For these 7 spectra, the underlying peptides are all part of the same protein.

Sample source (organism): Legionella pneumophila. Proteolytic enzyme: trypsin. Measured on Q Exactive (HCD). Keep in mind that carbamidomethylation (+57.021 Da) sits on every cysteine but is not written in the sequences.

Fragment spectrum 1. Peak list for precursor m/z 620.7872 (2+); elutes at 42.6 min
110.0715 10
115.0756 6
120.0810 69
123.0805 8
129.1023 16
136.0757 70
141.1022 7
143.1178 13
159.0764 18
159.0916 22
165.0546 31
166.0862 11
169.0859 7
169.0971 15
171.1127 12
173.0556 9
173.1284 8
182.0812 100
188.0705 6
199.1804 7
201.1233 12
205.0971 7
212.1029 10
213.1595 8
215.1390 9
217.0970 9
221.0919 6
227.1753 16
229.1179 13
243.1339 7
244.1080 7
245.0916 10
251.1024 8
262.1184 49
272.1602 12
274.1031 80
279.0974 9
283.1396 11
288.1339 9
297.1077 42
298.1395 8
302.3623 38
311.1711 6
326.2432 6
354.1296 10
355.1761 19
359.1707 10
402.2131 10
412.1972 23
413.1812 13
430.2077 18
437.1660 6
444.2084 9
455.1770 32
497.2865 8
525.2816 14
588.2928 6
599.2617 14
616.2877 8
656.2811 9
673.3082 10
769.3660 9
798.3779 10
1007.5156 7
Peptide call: FNPAWGITGDY (confidence 98%)
Annotated peaks:
immonium F	120.0810
immonium Y	136.0757
PA-CO internal	141.1022
GI-CO internal	143.1178
TG internal	159.0764
immonium W	159.0916
PA internal	169.0971
GI internal	171.1127
GD internal	173.0556
y1	182.0812
NP internal	212.1029
IT internal	215.1390
b2-H2O	244.1080
b2-NH3	245.0916
b2	262.1184
GIT internal	272.1602
TGD internal	274.1031
y2-H2O	279.0974
NPA internal	283.1396
y2	297.1077
y3	354.1296
PAW internal	355.1761
b3	359.1707
a4	402.2131
b4-H2O	412.1972
b4-NH3	413.1812
b4	430.2077
y4-H2O	437.1660
y4	455.1770
PAWGI internal	525.2816
a5	588.2928
b5-NH3	599.2617
b5	616.2877
b6-NH3	656.2811
b6	673.3082
b7-NH3	769.3660

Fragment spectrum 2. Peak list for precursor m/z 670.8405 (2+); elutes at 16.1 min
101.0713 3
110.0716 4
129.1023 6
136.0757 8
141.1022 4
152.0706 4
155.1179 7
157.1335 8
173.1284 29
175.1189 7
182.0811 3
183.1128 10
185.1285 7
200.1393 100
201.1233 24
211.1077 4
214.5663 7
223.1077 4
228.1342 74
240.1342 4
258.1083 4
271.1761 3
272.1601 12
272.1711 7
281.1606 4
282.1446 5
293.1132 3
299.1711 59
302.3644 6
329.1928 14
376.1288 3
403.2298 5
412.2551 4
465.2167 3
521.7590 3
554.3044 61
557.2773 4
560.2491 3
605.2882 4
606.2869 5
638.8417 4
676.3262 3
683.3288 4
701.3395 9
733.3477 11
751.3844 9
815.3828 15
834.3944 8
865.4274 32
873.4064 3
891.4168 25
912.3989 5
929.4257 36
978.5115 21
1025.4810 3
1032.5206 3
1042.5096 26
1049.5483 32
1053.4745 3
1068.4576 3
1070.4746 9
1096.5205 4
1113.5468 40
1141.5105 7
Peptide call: NIALNNM[Oxidation]PQGPR (confidence 99%)
Annotated peaks:
immonium Q	101.0713
IA-CO internal	157.1335
y1	175.1189
IA internal	185.1285
a2	200.1393
b2-NH3	211.1077
b2	228.1342
a3	271.1761
y2	272.1711
b3-H2O	281.1606
b3-NH3	282.1446
b3	299.1711
y3	329.1928
NNM[Oxidation] internal	376.1288
b4	412.2551
y8^2	465.2167
y9^2	521.7590
y5	554.3044
y10^2	557.2773
precursor-CH4SO^2	638.8417
y6	701.3395
y7-CH4SO	751.3844
y7	815.3828
y8-CH4SO	865.4274
y8-NH3	912.3989
y8	929.4257
y9-CH4SO	978.5115
y9-NH3	1025.4810
y9	1042.5096
y10-CH4SO	1049.5483
y10-NH3	1096.5205
y10	1113.5468

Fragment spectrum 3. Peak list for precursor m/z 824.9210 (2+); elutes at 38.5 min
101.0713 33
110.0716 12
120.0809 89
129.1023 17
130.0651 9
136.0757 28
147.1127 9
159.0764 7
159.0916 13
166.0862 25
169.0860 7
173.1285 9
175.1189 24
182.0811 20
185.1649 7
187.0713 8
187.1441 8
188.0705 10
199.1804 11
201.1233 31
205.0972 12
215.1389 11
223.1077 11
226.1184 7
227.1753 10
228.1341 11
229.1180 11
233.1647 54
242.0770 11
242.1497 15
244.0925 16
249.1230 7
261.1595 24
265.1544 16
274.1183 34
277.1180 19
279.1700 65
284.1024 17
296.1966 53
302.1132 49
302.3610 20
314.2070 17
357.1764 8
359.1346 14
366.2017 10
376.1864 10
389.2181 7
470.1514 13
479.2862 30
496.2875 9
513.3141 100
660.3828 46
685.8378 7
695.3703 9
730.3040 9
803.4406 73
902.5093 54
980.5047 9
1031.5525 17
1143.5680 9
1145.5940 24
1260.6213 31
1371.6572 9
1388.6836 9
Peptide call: FLQDNEVE[Methyl]FPQIR (confidence 90%)
Annotated peaks:
immonium Q	101.0713
immonium F	120.0809
y1	175.1189
EV-CO internal	201.1233
PQ internal	226.1184
EV internal	229.1180
a2	233.1647
LQ internal	242.1497
QD internal	244.0925
b2	261.1595
LQD internal	357.1764
b3	389.2181
y4-NH3	496.2875
y4	513.3141
y5	660.3828
y11-H2O^2	685.8378
b6-NH3	730.3040
y6	803.4406
y7	902.5093
y8	1031.5525
y9	1145.5940
y10	1260.6213
y11-NH3	1371.6572
y11	1388.6836

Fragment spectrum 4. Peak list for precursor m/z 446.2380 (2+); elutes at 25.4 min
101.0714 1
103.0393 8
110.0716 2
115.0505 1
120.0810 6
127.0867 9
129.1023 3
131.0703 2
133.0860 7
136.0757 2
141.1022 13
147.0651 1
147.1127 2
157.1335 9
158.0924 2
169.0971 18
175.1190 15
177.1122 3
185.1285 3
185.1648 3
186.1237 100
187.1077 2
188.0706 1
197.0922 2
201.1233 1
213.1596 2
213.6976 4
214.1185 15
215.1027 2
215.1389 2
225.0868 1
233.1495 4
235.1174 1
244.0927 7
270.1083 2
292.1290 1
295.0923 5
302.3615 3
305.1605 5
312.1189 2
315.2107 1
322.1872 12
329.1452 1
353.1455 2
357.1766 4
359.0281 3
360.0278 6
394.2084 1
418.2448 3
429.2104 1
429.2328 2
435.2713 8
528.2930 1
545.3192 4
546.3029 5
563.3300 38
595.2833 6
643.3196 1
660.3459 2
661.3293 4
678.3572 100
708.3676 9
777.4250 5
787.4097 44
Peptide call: NVDQLFR (confidence 99%)
Annotated peaks:
immonium Q	101.0714
immonium F	120.0810
y1-NH3	158.0924
y1	175.1190
a2	186.1237
VD-CO internal	187.1077
b2-NH3	197.0922
b2	214.1185
VD internal	215.1027
DQ internal	244.0927
y2-NH3	305.1605
b3-NH3	312.1189
y2	322.1872
b3	329.1452
DQL internal	357.1766
y3-NH3	418.2448
y3	435.2713
y4-H2O	545.3192
y4-NH3	546.3029
y4	563.3300
y5-H2O	660.3459
y5-NH3	661.3293
y5	678.3572
y6	777.4250

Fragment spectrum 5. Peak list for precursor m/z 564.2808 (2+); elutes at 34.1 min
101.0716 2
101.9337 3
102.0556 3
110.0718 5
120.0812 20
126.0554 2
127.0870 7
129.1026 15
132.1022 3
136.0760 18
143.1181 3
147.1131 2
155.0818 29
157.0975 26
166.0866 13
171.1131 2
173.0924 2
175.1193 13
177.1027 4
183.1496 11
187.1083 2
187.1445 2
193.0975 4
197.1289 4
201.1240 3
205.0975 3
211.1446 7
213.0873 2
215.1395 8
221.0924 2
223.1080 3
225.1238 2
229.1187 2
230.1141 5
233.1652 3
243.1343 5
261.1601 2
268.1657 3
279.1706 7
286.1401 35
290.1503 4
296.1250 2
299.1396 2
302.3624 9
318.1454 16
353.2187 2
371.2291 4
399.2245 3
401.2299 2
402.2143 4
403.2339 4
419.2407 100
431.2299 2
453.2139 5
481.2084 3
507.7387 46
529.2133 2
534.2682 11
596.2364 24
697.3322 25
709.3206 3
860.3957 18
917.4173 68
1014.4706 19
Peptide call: IPGYYDPFR (confidence 99%)
Annotated peaks:
immonium F	120.0812
PG-CO internal	127.0870
immonium Y	136.0760
PG internal	155.0818
y1	175.1193
a2	183.1496
GY-CO internal	193.0975
b2	211.1446
DP internal	213.0873
GY internal	221.0924
b3	268.1657
PGY internal	318.1454
y3-H2O	401.2299
y3-NH3	402.2143
a4	403.2339
y3	419.2407
b4	431.2299
PGYY internal	481.2084
y8^2	507.7387
y4	534.2682
PGYYD internal	596.2364
y5	697.3322
b6	709.3206
y6	860.3957
y7	917.4173
y8	1014.4706

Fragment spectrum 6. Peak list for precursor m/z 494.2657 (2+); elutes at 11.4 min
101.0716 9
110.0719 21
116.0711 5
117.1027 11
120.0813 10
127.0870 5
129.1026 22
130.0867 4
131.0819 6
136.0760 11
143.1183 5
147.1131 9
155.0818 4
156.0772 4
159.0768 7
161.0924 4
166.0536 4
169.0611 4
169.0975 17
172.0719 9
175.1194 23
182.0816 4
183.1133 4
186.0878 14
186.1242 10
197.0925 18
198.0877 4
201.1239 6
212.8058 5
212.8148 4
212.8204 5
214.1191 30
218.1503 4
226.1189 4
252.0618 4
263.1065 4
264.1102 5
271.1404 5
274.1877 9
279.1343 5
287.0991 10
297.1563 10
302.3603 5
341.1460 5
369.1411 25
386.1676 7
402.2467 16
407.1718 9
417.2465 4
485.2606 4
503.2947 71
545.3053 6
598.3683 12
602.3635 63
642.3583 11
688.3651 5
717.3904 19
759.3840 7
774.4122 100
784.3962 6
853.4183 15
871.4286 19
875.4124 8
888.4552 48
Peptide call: VNGDVTQVR (confidence 99%)
Annotated peaks:
immonium Q	101.0716
NG internal	172.0719
y1	175.1194
VT-H2O internal	183.1133
a2	186.1242
b2-NH3	197.0925
VT internal	201.1239
b2	214.1191
b3	271.1404
y2	274.1877
NGD internal	287.0991
b4-NH3	369.1411
b4	386.1676
y3	402.2467
precursor-H2O^2	485.2606
y4	503.2947
y5	602.3635
y6	717.3904
y7	774.4122
y8-NH3	871.4286
y8	888.4552

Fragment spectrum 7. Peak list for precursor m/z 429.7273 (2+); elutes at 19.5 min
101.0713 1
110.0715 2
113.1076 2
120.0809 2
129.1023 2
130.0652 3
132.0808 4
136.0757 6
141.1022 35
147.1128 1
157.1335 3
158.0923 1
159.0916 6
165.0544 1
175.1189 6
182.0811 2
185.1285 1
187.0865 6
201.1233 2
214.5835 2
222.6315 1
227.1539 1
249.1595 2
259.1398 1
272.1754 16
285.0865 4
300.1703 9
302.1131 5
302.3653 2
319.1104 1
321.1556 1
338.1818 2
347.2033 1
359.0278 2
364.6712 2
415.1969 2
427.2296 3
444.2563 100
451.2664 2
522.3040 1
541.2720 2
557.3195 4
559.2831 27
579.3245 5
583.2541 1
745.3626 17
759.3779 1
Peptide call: IWDPATR (confidence 99%)
Annotated peaks:
y1-NH3	158.0923
immonium W	159.0916
y1	175.1189
y4^2	222.6315
y2-NH3	259.1398
a2	272.1754
b2	300.1703
WD internal	302.1131
y3	347.2033
y6-NH3^2	364.6712
b3	415.1969
y4-NH3	427.2296
y4	444.2563
y5-H2O	541.2720
y5	559.2831
y6	745.3626

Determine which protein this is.
LPS-assembly protein LptD (lptD, Q5ZYR4).

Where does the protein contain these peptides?
FLQDNEVEFPQIR (331-343), NIALNNMPQGPR (469-480), NVDQLFR (582-588), FNPAWGITGDY (674-684), IWDPATR (685-691), VNGDVTQVR (718-726), IPGYYDPFR (829-837).

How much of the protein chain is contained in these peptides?
8%, that is 68 of 839 residues.